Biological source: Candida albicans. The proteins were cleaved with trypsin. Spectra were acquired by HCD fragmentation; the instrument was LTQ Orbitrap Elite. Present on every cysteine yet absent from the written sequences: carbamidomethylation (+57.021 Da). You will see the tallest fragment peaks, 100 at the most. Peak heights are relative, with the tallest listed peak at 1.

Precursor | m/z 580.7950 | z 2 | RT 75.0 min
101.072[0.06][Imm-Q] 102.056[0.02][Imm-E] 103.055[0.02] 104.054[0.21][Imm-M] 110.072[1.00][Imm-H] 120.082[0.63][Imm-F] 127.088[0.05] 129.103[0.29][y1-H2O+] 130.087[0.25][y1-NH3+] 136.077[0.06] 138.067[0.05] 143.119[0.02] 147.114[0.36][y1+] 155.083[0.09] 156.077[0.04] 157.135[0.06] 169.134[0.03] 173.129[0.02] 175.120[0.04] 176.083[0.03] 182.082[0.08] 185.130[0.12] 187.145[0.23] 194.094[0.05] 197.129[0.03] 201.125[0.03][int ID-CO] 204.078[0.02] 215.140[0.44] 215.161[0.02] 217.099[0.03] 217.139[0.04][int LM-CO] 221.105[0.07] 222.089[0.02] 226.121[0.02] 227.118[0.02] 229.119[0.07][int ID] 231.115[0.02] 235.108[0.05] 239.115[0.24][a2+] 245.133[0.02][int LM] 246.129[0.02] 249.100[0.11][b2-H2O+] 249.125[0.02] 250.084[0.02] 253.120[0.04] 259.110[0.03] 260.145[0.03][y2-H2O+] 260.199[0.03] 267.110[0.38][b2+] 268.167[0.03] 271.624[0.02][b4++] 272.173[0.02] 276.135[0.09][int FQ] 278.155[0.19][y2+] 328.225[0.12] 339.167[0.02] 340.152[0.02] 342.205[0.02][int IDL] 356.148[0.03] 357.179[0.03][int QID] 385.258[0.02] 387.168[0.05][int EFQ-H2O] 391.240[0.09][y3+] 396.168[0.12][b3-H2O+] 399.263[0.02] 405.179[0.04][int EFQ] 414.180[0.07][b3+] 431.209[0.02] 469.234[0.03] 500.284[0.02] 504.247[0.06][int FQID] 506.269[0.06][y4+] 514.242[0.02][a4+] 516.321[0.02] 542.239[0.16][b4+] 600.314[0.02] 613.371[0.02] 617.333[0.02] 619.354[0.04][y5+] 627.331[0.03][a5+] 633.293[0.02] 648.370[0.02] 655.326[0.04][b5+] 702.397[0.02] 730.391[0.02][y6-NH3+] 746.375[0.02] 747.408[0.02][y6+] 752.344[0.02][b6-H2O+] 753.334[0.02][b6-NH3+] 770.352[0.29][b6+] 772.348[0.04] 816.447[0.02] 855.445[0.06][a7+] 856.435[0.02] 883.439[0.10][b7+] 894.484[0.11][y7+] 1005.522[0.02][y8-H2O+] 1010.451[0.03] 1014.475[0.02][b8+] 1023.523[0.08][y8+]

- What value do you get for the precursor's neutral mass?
  1159.575 Da, where the mass equals 2 times (m/z − 1.00728).

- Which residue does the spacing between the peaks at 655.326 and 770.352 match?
  With a residue mass of 115.027, aspartate (D) matches the gap of 115.026.

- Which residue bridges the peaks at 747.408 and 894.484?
  The observed gap, 147.076, agrees with the residue mass of phenylalanine (F), 147.068.

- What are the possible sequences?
  HEFQIDLMK - 99%

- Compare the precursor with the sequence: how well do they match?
  Error +5.1 ppm vs. calculated m/z 580.7921.